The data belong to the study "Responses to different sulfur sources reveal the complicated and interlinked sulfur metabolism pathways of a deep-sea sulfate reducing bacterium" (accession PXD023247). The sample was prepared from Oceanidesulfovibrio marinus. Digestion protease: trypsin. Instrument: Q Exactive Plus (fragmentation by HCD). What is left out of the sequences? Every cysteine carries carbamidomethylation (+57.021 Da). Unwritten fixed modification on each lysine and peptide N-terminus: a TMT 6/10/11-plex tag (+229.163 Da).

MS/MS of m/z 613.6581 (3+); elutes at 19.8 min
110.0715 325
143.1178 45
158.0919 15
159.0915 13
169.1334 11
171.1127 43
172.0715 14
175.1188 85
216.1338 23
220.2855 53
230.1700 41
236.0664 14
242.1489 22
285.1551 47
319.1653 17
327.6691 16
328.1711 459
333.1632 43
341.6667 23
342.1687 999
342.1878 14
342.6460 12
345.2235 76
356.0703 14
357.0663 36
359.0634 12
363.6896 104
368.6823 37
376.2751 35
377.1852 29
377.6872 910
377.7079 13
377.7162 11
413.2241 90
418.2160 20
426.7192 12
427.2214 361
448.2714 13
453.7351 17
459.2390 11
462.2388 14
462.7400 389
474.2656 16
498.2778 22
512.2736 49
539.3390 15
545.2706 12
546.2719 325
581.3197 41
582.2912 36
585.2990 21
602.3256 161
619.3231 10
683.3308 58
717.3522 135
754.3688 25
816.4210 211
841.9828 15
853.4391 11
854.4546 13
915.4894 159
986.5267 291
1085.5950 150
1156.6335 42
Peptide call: SNDHAVAVVDQEGIR [99%]
Formula: C74[13C]4H128N23[15N]O27
Calculated monoisotopic mass: 1837.9485 Da
Precursor mass error: +2.1 ppm
Explained intensity: 80%
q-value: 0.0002
Protein match: HD family phosphohydrolase (DQK91_03820, A0A6P1ZL16)
Protein positions: 67-81
Peak labels: {"b4++": 342.1687, "b5++": 377.6872, "b7++": 462.7400, "b6++": 427.2214, "immonium H": 110.0715, "b3": 546.2719, "y9": 986.5267, "y7": 816.4210, "y5": 602.3256, "y8": 915.4894, "y10": 1085.5950, "y6": 717.3522, "y1": 175.1188, "y3": 345.2235, "b4": 683.3308, "b8++": 512.2736, "internal AV-CO": 143.1178, "internal AV": 171.1127, "b4-H2O++": 333.1632, "y11": 1156.6335, "intact tag": 230.1700, "b5-H2O++": 368.6823, "b5": 754.3688, "internal AVA": 242.1489, "y5-NH3": 585.2990, "b6-H2O++": 418.2160, "b7-H2O++": 453.7351, "y4": 474.2656, "y1-NH3": 158.0919, "b6": 853.4391, "b10++": 619.3231}